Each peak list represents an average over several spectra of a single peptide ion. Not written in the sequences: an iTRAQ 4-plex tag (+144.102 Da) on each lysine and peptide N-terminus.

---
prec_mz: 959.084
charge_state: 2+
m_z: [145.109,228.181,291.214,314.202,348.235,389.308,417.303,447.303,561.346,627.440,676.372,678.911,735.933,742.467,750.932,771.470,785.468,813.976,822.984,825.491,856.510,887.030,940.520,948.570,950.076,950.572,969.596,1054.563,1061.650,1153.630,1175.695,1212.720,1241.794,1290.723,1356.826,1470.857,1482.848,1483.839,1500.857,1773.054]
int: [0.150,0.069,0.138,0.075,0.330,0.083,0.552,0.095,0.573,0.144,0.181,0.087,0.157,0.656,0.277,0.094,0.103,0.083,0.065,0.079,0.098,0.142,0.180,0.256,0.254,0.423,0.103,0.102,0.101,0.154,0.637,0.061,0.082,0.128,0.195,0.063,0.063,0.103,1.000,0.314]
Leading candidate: KPLDNIKDNVGK, probability 99%
Modifications: only the fixed ones | Formula: C74[13C]12H149N21[15N]4O23 | Theoretical neutral mass: 1916.1542 Da | Backbone bonds with an ion: 10 of 11
Assignments:
- cleaved tag, 145.11
- y1, 291.21
- y2, 348.24
- a1, 389.31
- b1, 417.30
- y3, 447.30
- y4, 561.35
- b3, 627.44
- y5, 676.37
- b8 2+, 678.91
- b9 2+, 735.93
- b4, 742.47
- y11 2+, 750.93
- b10 2+, 785.47
- b11 2+, 813.98
- internal PLDNIK, 825.49
- b5, 856.51
- y6, 948.57
- prec-H2O 2+, 950.08
- prec-NH3 2+, 950.57
- b6, 969.60
- y7, 1061.65
- y8, 1175.70
- b7, 1241.79
- y9, 1290.72
- b8, 1356.83
- b9, 1470.86
- y11-H2O, 1482.85
- y11-NH3, 1483.84
- y11, 1500.86

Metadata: Taxonomy: Plasmodium falciparum. Spectra were acquired by HCD fragmentation.